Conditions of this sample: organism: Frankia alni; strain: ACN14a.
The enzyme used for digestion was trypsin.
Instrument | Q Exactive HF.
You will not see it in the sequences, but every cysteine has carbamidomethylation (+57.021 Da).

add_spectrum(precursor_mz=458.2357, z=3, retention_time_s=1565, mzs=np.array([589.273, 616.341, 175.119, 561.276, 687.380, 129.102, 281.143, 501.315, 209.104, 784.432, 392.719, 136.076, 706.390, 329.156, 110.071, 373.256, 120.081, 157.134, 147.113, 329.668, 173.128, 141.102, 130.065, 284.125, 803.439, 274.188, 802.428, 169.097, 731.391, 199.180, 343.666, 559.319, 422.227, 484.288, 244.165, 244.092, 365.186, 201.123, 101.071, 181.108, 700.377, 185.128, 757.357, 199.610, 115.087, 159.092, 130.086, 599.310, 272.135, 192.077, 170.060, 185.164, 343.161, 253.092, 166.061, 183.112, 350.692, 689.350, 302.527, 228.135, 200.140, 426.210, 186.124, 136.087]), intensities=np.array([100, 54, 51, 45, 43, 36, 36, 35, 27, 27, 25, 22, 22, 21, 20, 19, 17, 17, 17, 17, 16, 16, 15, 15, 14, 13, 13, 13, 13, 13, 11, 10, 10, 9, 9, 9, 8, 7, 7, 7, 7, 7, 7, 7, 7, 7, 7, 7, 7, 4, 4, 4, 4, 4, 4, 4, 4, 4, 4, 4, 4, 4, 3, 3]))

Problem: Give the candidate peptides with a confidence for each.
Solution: DRGPYPADQVVR (0.99)

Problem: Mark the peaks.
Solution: immonium Q at 101.071, immonium Y at 136.076, internal PA-CO at 141.102, internal PA at 169.097, y1 at 175.119, internal QV-CO at 200.140, internal QV at 228.135, internal DQ at 244.092, b2 at 272.135, y2 at 274.188, internal PAD at 284.125, b3 at 329.156, internal DQV at 343.161, b6²⁺ at 343.666, y3 at 373.256, y7²⁺ at 392.719, b4 at 426.210, y4-NH3 at 484.288, y4 at 501.315, a5 at 561.276, b5 at 589.273, y5-NH3 at 599.310, y5 at 616.341, y6 at 687.380, b7 at 757.357, y7 at 784.432

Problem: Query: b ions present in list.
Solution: b2, b3, b4, b5, b6 and b7.

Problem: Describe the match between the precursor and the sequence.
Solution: Taking 458.2371 as the calculated m/z, the error equals -3.1 ppm.

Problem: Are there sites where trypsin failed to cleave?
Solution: 1 in total, after R2.